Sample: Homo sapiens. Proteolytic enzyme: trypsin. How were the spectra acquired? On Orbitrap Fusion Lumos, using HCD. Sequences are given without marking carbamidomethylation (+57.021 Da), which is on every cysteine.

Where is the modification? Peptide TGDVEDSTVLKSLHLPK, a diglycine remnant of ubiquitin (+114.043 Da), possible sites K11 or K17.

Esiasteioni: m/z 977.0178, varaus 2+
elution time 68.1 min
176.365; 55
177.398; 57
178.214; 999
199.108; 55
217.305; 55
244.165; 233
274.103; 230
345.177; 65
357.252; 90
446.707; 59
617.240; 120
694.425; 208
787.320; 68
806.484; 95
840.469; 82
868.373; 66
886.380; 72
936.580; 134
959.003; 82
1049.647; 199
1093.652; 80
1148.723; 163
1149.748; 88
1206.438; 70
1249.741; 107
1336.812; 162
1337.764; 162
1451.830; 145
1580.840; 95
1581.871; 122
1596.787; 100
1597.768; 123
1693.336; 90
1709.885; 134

It is K11, and not K17, that fits y2 at 244.165, y6 at 694.425 and b15 at 1709.885. Position of the modification: K11. Written out: TGDVEDSTVLK[GG]SLHLPK.

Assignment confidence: confident
Fragment ions: y2 (244.165); b3 (274.103); y6 (694.425); y8 (1049.647); y9 (1148.723); y11 (1336.812); y12 (1451.830); y7 (936.580); b15 (1709.885); b6 (617.240); y10 (1249.741); b14 (1596.787); y13 (1580.840); y3 (357.252); y14^2+ (840.469); b9-18 (886.380); b8-18 (787.320)